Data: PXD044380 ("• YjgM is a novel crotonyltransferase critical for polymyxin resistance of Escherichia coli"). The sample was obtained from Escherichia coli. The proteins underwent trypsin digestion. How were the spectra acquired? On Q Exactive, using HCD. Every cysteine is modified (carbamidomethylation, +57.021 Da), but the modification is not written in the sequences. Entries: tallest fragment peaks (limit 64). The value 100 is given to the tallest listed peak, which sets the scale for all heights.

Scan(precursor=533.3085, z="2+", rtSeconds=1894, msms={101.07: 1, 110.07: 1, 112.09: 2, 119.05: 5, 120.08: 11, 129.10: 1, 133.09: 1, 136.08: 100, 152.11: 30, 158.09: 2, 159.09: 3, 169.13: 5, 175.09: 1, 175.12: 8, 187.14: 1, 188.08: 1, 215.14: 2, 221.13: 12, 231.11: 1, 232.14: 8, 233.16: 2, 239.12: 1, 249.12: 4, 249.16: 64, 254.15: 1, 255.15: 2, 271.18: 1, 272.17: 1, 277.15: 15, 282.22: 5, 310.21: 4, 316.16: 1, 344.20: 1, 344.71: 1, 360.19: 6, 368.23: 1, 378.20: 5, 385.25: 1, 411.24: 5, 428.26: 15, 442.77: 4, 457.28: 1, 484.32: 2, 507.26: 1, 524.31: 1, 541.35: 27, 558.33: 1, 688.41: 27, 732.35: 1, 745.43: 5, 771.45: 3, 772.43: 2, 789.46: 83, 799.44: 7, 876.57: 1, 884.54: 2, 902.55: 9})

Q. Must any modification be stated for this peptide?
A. Yes. To be listed: crotonylation on K6.

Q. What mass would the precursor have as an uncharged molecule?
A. That works out to 1064.602 Da: (m/z − 1.00728) × 2.

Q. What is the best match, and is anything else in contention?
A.
#1 YLTFLK(+68.03)GR 0.99

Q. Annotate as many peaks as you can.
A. 175.12 (y1 +R) | 232.14 (y2 +G) | 428.26 (y3 +K(+68.03)) | 541.35 (y4 +L) | 271.18 (y4^2) | 688.41 (y5 +F) | 344.71 (y5^2) | 789.46 (y6 +T) | 902.55 (y7 +L) | 277.15 (b2 +YL) | 378.20 (b3 +T) | 158.09 (y1-NH3) | 411.24 (y3-NH3) | 771.45 (y6-H2O) | 772.43 (y6-NH3) | 884.54 (y7-H2O) | 442.77 (y7-H2O^2) | 360.19 (b3-H2O) | 507.26 (b4-H2O) | 249.16 (a2) | 187.14 (LT-CO internal) | 215.14 (LT internal) | 221.13 (TF-CO internal) | 231.11 (TF-H2O internal) | 249.12 (TF internal) | 254.15 (K(+68.03)G internal) | 282.22 (LK(+68.03)-CO internal) | 310.21 (LK(+68.03) internal) | 457.28 (FLK(+68.03) internal) | 558.33 (TFLK(+68.03) internal) | 112.09 (immonium R-NH3) | 120.08 (immonium F) | 136.08 (immonium Y)

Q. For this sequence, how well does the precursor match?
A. Referenced to the computed m/z of 533.3082, the error is +0.5 ppm.